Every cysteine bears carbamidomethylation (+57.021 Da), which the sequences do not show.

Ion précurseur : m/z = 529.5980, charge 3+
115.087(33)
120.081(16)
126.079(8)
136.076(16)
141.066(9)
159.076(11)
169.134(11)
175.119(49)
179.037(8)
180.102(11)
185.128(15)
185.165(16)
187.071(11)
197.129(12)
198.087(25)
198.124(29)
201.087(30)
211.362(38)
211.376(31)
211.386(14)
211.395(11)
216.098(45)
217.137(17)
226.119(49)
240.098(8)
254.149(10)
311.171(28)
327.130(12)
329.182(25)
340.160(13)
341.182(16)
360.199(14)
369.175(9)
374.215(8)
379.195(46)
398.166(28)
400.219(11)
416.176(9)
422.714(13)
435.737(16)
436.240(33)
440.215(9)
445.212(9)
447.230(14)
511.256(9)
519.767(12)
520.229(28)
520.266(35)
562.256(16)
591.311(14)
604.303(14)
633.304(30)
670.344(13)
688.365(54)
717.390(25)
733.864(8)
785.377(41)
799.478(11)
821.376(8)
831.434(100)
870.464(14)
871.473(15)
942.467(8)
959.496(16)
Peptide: IMEAVPANQLCGQR
Probability: 90%
Modifications: only the fixed ones; Molecular formula: C65H111N21O21S2; Theoretical neutral mass: 1585.7705 Da; Mass error: +1.1 ppm; Backbone bonds with an ion: 4 of 13; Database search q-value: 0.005; Species: Synechocystis sp.; Neutral mass: 1585.772 Da; Stretches of unproven order: I1-A4, V5-L10, G12-Q13
Peak identities: 175.119: y1 | 217.137: a2 | 360.199: y3 | 445.212: b4 | 520.229: y4

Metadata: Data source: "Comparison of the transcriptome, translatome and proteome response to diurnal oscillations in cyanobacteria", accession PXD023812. Origin (species): Synechocystis sp. PCC 6803 substr. GT-I. Recorded for this sample: strain: PCC 6803 substrain GT-I; material: cells; medium: BG-11; setting: turbidostat photobioreactor, artificial day-night light regime, 7% CO2. The digest was prepared with trypsin. Note that the data were acquired on Q Exactive HF with HCD fragmentation.